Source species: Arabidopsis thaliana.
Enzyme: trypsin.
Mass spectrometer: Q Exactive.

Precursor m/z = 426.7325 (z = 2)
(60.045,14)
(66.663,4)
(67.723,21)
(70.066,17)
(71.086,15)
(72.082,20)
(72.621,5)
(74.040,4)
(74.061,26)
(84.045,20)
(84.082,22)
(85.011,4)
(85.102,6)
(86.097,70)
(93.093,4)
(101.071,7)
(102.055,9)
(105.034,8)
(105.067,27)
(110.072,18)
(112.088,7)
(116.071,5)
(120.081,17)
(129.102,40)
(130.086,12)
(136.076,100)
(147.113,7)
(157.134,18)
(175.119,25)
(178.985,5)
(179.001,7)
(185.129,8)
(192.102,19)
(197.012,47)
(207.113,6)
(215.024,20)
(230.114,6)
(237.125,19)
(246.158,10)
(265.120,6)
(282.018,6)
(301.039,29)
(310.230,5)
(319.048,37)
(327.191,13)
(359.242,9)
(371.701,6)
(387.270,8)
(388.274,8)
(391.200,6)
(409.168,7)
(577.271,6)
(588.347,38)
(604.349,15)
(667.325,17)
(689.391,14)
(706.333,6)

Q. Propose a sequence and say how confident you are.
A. YTTQIAR (95%)

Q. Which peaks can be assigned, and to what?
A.
| m/z | ion |
|---|---|
| 74.061 | imm(T) |
| 84.045 | imm(Q-NH3) |
| 86.097 | imm(L/I) |
| 101.071 | imm(Q) |
| 112.088 | imm(R-NH3) |
| 136.076 | imm(Y) |
| 175.119 | y1 |
| 237.125 | a2 |
| 246.158 | y2 |
| 265.120 | b2 |
| 359.242 | y3 |
| 588.347 | y5 |
| 689.391 | y6 |